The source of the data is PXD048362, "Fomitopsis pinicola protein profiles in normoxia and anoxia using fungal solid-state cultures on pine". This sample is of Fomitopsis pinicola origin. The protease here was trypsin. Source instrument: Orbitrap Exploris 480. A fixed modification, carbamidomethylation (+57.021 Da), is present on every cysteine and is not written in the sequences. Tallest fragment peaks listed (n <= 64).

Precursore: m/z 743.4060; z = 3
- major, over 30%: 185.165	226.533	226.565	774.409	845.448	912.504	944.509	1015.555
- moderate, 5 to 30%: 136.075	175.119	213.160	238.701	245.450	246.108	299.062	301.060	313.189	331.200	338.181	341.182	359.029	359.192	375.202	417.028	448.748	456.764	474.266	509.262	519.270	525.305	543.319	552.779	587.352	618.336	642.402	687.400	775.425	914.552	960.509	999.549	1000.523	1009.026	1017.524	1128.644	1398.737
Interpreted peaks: 175.12 -> y1, 375.20 -> y3, 474.27 -> y4, 587.35 -> y5, 912.50 -> y8, 456.76 -> y8++, 999.55 -> y9, 1398.74 -> y13, 213.16 -> b2, 185.17 -> a2, 519.27 -> internal-PQGHV, 618.34 -> internal-PQGHVV
Proposed peptides: {"LVPQGHVVGVENSPEVLVEAR": "probable, 90%"}
Mods: none
Monoisotopic mass: 2227.1961 Da
Precursor error: +0.0 ppm
Matched intensity: 25%
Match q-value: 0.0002
Protein match: Methyltransferase domain-containing protein (FOMPIDRAFT_1022157, S8EII5)
Residues: 60-80
Observed mass: 2227.196 Da
Order not fixed by the main ion series: L1-V2, P3-V8, G9-N12, P14-V16, E19-A20
Likely also present: SGTLIAVASQEGVVR, 2+, precursor 743.92. Ions: 246.11 -> b3, 359.19 -> b4, 543.32 -> b6, 774.41 -> y7, 845.45 -> y8, 1015.56 -> y10, 1128.64 -> y11